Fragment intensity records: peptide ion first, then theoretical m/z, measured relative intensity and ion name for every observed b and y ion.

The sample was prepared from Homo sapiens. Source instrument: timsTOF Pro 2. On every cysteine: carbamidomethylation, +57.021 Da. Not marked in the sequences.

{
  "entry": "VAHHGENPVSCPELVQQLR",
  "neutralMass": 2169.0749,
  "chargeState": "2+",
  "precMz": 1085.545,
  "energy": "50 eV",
  "peaks": [[445.231, 70, "b_4"], [544.320, 86, "y_4"], [631.295, 45, "b_6"], [643.389, 100, "y_5"], [745.338, 69, "b_7"], [756.473, 71, "y_6"], [982.568, 28, "y_8"], [1188.521, 7, "b_11"]]
}

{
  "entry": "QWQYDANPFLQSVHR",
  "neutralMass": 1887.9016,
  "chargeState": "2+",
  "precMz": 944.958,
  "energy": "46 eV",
  "peaks": [[312.178, 70, "y_2"], [315.145, 60, "b_2"], [411.246, 53, "y_3"], [443.204, 80, "b_3"], [498.278, 53, "y_4"], [606.267, 34, "b_4"], [626.337, 55, "y_5"], [721.294, 52, "b_5"], [739.421, 37, "y_6"], [886.489, 25, "y_7"], [983.542, 100, "y_8"], [1097.585, 58, "y_9"], [1150.495, 37, "b_9"], [1168.622, 19, "y_10"], [1283.649, 11, "y_11"], [1391.638, 85, "b_11"], [1446.712, 32, "y_12"]]
}

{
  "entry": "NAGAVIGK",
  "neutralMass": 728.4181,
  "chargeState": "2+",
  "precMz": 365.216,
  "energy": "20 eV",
  "peaks": [[243.109, 37, "b_3"], [317.218, 40, "y_3"], [416.287, 32, "y_4"], [487.324, 28, "y_5"], [544.345, 100, "y_6"], [615.382, 23, "y_7"]]
}

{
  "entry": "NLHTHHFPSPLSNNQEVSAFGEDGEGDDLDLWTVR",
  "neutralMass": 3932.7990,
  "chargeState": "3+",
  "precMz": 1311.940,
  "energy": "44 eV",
  "peaks": [[375.235, 100, "y_3"], [674.398, 33, "y_5"], [740.359, 37, "b_6"], [741.865, 93, "b_13^2+"], [887.427, 32, "b_7"], [927.438, 48, "b_16^2+"], [976.972, 51, "b_17^2+"], [1020.488, 61, "b_18^2+"], [1071.512, 37, "b_9"], [1318.627, 24, "y_11"], [1368.681, 16, "b_12"], [1432.155, 39, "y_26^2+"]]
}

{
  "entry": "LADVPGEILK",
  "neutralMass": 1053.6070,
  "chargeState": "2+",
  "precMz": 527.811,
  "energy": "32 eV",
  "peaks": [[300.155, 77, "b_3"], [373.281, 84, "y_3"], [559.345, 56, "y_5"], [656.398, 100, "y_6"], [755.466, 57, "y_7"], [870.493, 20, "y_8"], [941.530, 51, "y_9"]]
}

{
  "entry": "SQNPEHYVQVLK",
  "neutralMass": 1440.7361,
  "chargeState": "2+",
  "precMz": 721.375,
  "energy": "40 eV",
  "peaks": [[330.141, 66, "b_3"], [586.392, 73, "y_5"], [693.295, 72, "b_6"], [749.456, 71, "y_6"], [886.515, 41, "y_7"], [955.427, 32, "b_8"], [1015.557, 56, "y_8"], [1083.485, 72, "b_9"], [1112.610, 100, "y_9"], [1182.554, 38, "b_10"], [1226.653, 46, "y_10"]]
}

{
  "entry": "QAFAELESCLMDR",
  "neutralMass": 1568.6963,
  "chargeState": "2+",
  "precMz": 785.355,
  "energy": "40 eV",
  "peaks": [[347.171, 56, "b_3"], [418.208, 70, "b_4"], [421.186, 58, "y_3"], [534.270, 67, "y_4"], [547.251, 43, "b_5"], [694.301, 64, "y_5"], [781.333, 56, "y_6"], [789.378, 66, "b_7"], [876.410, 79, "b_8"], [910.376, 60, "y_7"], [1023.460, 100, "y_8"], [1152.502, 44, "y_9"], [1223.539, 95, "y_10"], [1370.608, 54, "y_11"]]
}

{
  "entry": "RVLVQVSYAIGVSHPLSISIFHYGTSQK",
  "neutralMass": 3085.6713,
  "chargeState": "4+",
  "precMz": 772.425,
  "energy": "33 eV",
  "peaks": [[348.232, 53, "b_6^2+"], [362.203, 73, "y_3"], [410.701, 73, "y_7^2+"], [468.329, 48, "b_4"], [484.235, 63, "y_8^2+"], [508.798, 80, "b_9^2+"], [520.273, 69, "y_5"], [565.340, 41, "b_10^2+"], [584.293, 8, "y_10^2+"], [593.851, 61, "b_11^2+"], [596.388, 85, "b_5"], [640.835, 85, "y_11^2+"], [643.385, 39, "b_12^2+"], [683.336, 72, "y_6"], [684.351, 45, "y_12^2+"], [695.456, 34, "b_6"], [755.430, 72, "b_14^2+"], [782.488, 49, "b_7"], [789.420, 62, "y_14^2+"], [820.395, 58, "y_7"], [857.949, 75, "y_15^2+"], [901.465, 92, "y_16^2+"], [945.552, 36, "b_8"], [950.999, 47, "y_17^2+"], [960.557, 67, "b_18^2+"], [967.463, 43, "y_8"], [979.510, 100, "y_18^2+"], [1004.073, 83, "b_19^2+"], [1016.589, 39, "b_9"], [1036.052, 55, "y_19^2+"], [1060.615, 65, "b_20^2+"], [1071.571, 56, "y_20^2+"], [1080.547, 25, "y_9"], [1129.673, 59, "b_10"], [1186.694, 39, "b_11"], [1280.663, 40, "y_11"], [1367.695, 38, "y_12"]]
}